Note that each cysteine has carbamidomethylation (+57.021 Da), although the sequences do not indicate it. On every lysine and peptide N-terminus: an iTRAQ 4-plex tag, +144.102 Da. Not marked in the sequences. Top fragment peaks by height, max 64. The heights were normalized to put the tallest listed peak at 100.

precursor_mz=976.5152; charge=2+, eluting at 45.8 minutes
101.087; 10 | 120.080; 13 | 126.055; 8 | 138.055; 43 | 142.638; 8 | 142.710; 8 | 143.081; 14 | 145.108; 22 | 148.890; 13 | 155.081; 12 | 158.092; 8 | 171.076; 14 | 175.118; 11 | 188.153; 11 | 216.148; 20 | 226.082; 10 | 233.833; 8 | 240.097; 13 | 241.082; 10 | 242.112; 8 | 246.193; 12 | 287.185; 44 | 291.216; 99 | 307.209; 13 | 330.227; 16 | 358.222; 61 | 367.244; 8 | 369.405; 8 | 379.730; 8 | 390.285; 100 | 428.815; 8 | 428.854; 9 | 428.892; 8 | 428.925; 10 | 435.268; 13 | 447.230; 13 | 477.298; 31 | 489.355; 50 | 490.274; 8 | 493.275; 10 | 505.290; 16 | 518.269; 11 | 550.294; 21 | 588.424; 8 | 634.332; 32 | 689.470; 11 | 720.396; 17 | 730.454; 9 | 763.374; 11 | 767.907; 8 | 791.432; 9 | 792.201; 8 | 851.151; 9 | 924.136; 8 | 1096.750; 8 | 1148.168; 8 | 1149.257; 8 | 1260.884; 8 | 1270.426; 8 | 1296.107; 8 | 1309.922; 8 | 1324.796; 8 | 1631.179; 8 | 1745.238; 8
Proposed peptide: AAAFEEQENETVVVK
Certainty: confident
Modifications: only the fixed ones; Theoretical neutral mass: 1951.0142 Da; Matched intensity: 53%; Bonds covered: 11 of 14; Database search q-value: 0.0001; Neutral mass: 1951.016 Da; Stretches of unproven order: Q7-E10
What each peak is:
101.087; 10 unassigned | 120.080; 13 immonium F | 126.055; 8 unassigned | 138.055; 43 unassigned | 142.638; 8 unassigned | 142.710; 8 unassigned | 143.081; 14 internal AA | 145.108; 22 intact tag | 148.890; 13 unassigned | 155.081; 12 unassigned | 158.092; 8 unassigned | 171.076; 14 unassigned | 175.118; 11 unassigned | 188.153; 11 a_1 | 216.148; 20 b_1 | 226.082; 10 unassigned | 233.833; 8 unassigned | 240.097; 13 unassigned | 241.082; 10 unassigned | 242.112; 8 unassigned | 246.193; 12 unassigned | 287.185; 44 b_2 | 291.216; 99 y_1 | 307.209; 13 unassigned | 330.227; 16 a_3 | 358.222; 61 b_3 | 367.244; 8 unassigned | 369.405; 8 unassigned | 379.730; 8 unassigned | 390.285; 100 y_2 | 428.815; 8 unassigned | 428.854; 9 unassigned | 428.892; 8 unassigned | 428.925; 10 unassigned | 435.268; 13 unassigned | 447.230; 13 unassigned | 477.298; 31 a_4 | 489.355; 50 y_3 | 490.274; 8 unassigned | 493.275; 10 unassigned | 505.290; 16 b_4 | 518.269; 11 unassigned | 550.294; 21 unassigned | 588.424; 8 y_4 | 634.332; 32 b_5 | 689.470; 11 y_5 | 720.396; 17 unassigned | 730.454; 9 unassigned | 763.374; 11 b_6 | 767.907; 8 unassigned | 791.432; 9 unassigned | 792.201; 8 unassigned | 851.151; 9 unassigned | 924.136; 8 unassigned | 1096.750; 8 unassigned | 1148.168; 8 unassigned | 1149.257; 8 unassigned | 1260.884; 8 unassigned | 1270.426; 8 unassigned | 1296.107; 8 unassigned | 1309.922; 8 unassigned | 1324.796; 8 unassigned | 1631.179; 8 unassigned | 1745.238; 8 unassigned

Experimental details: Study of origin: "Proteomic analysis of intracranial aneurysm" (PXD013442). Derived from Homo sapiens. Sample conditions: material: brain vessel tissue; groups in itraq mix: control and three intracranial aneurysm subgroups (pooled). Enzymatic digestion was performed using trypsin. Mass spectrometer: LTQ Orbitrap. Fragmentation method: HCD.